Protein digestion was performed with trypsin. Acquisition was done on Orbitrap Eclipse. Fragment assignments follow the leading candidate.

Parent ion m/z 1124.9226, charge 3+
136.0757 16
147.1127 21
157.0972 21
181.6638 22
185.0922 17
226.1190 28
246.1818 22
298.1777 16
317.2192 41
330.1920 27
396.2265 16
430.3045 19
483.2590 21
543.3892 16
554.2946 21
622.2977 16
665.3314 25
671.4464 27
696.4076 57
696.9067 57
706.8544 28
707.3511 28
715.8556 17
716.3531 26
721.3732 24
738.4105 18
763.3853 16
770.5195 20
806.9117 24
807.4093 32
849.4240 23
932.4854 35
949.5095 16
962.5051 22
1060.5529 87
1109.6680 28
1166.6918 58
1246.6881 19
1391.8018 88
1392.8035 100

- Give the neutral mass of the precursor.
  3371.746 Da, where the mass equals 3 times (m/z − 1.00728).

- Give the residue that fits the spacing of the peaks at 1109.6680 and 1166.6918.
  That is a gap of 57.0238, so it matches glycine (G) (residue mass 57.0215).

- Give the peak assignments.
  y1 = 147.11, y2 = 246.18, y3 = 317.22, y4 = 430.30, y5 = 543.39, y6 = 671.45, y7 = 770.52, y10 = 1109.67, y11 = 1166.69, y13 = 1391.80, y13^2 = 696.41, b2 = 185.09, b3 = 298.18, b5 = 483.26, b6 = 554.29, b8 = 738.41, b10 = 932.49, b11 = 1060.55, b14^2 = 665.33, b15^2 = 715.86, b15-H2O^2 = 706.85, b15-NH3^2 = 707.35, b17-H2O^2 = 806.91, b17-NH3^2 = 807.41, a2 = 157.10, QP internal = 226.12, PLGQ internal = 396.23, PQGPNQ internal = 622.30, Y immonium = 136.08, y13^2 M+1 = 696.91, b15^2 M+1 = 716.35, y13 M+1 = 1392.80

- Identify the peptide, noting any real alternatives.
  SPLGQALAGHQPGDTVTYSTPQGPNQVQLLAVK
Confidence: almost certain, 99%